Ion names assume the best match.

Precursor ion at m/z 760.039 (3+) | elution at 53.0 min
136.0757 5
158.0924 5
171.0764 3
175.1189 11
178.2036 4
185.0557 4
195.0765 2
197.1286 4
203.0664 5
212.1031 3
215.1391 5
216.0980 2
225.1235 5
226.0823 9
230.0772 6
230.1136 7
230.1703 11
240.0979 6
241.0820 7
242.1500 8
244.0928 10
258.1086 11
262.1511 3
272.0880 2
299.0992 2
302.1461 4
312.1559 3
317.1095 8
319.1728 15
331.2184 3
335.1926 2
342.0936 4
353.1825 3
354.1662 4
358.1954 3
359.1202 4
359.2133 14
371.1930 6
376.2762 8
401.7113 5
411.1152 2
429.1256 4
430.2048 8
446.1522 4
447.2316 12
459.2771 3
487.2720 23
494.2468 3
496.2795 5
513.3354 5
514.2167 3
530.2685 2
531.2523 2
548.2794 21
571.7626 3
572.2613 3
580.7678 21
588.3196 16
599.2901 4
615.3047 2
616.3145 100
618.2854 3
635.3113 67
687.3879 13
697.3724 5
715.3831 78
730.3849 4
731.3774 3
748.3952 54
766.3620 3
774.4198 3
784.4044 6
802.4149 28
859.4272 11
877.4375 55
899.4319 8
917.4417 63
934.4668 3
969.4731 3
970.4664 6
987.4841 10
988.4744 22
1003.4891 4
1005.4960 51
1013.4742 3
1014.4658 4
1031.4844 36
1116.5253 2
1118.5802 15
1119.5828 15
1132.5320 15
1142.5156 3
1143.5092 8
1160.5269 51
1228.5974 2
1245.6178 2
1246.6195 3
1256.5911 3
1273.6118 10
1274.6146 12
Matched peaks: 158.0924: y1-NH3+, 175.1189: y1+, 185.0557: int(SD-H2O), 203.0664: int(SD), 212.1031: int(TQ-H2O), 216.0980: int(NE-CO), 226.0823: int(NE-H2O), 230.0772: int(DN), 230.1136: int(TQ), 230.1703: whole tag, 240.0979: int(QE-H2O), 242.1500: int(LQ), 244.0928: int(NE), 258.1086: int(QE), 262.1511: y2+, 299.0992: int(SDN-H2O), 302.1461: y3-NH3+, 317.1095: int(SDN), 319.1728: y3+, 331.2184: a1+, 353.1825: int(ELQ-H2O), 359.1202: int(DNE), 359.2133: b1+, 371.1930: int(ELQ), 430.2048: y4-NH3+, 446.1522: int(SDNE), 447.2316: y4+, 459.2771: a2+, 487.2720: b2+, 494.2468: y9-H2O++, 530.2685: y5-H2O+, 531.2523: y5-NH3+, 548.2794: y5+, 588.3196: a3+, 599.2901: b3-NH3+, 615.3047: y11-H2O++, 616.3145: b3+, 618.2854: y6-NH3+, 635.3113: y6+, 687.3879: a4+, 697.3724: b4-H2O+, 715.3831: b4+, 730.3849: y7-H2O+, 748.3952: y7+, 774.4198: a5+, 784.4044: b5-H2O+, 802.4149: b5+, 859.4272: y8-H2O+, 877.4375: y8+, 899.4319: b6-H2O+, 917.4417: b6+, 987.4841: y9-H2O+, 988.4744: y9-NH3+, 1003.4891: a7+, 1005.4960: y9+, 1013.4742: b7-H2O+, 1014.4658: b7-NH3+, 1031.4844: b7+, 1118.5802: y10+, 1119.5828: y10+ isotope, 1132.5320: a8+, 1142.5156: b8-H2O+, 1143.5092: b8-NH3+, 1160.5269: b8+, 1245.6178: a9+, 1246.6195: a9+ isotope, 1256.5911: b9-NH3+, 1273.6118: b9+, 1274.6146: b9+ isotope
Sequence: (tmt)-EQEVSDNELQELSTQGSR
Probability: 99%
Modifications: a TMT 6/10/11-plex tag on the N-terminus
Chemical formula: C89[13C]4H153N26[15N]O39
Calculated monoisotopic mass: 2277.0924 Da
Explained intensity: 88%
Bonds covered: 17 of 17
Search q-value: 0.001
From protein: Clusterin (Clu, Q06890)
Position in protein: 22-39
Measured neutral mass: 2277.095 Da
Termini: one end was not made by the enzyme
Residues the ladder does not order: none

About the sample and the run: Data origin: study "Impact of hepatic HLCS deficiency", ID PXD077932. The sample was taken from Mus musculus. Recorded for this sample: run type: fraction series; material: liver; genotype: Hlcs floxed; time: 24 h fasted; tmt mix: eGFP-injected control and iCre-injected Hlcs liver knockout; fraction: 16. Proteins were subjected to digestion with trypsin. MS2 spectra: HCD, acquired on Orbitrap Fusion Lumos.